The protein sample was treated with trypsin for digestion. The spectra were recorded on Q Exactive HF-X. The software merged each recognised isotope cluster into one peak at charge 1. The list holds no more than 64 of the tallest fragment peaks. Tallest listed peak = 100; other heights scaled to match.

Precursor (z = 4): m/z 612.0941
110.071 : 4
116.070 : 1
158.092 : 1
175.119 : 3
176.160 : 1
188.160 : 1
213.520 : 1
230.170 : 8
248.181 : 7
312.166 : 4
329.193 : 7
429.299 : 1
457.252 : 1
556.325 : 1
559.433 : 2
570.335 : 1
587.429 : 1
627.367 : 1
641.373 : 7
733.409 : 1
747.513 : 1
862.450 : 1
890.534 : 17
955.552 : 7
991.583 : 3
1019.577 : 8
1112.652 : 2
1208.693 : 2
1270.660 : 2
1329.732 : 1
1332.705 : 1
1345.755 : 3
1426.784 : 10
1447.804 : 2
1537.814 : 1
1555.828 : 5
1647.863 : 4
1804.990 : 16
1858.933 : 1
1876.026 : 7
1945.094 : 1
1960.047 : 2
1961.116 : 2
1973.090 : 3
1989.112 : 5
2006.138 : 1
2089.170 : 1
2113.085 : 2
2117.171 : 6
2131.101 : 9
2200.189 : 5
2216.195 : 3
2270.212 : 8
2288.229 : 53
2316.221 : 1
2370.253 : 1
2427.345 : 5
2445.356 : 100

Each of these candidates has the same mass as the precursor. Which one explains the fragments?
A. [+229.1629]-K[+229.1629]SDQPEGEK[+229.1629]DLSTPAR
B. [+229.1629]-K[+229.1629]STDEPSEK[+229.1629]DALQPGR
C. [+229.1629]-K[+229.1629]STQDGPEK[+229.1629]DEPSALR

Answer B: [+229.1629]-K[+229.1629]STDEPSEK[+229.1629]DALQPGR. Matching the b and y ions to the spectrum gives 4 for A, 17 for B and 3 for C.

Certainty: 99%
Peak annotations: 175.119 y1, 329.193 y3, 457.252 y4, 570.335 y5, 641.373 y6, 1329.732 y10, 1426.784 y11, 1555.828 y12, 1858.933 y15, 587.429 b1, 890.534 b4, 1019.577 b5, 1332.705 b8, 1804.990 b10, 1876.026 b11, 1989.112 b12, 2117.171 b13, 158.092 y1-NH3, 312.166 y3-NH3, 1537.814 y12-H2O, 559.433 a1, 747.513 a3, 991.583 a5, 1961.116 a12, 2089.170 a13, 2445.356 precursor, 230.170 cleaved tag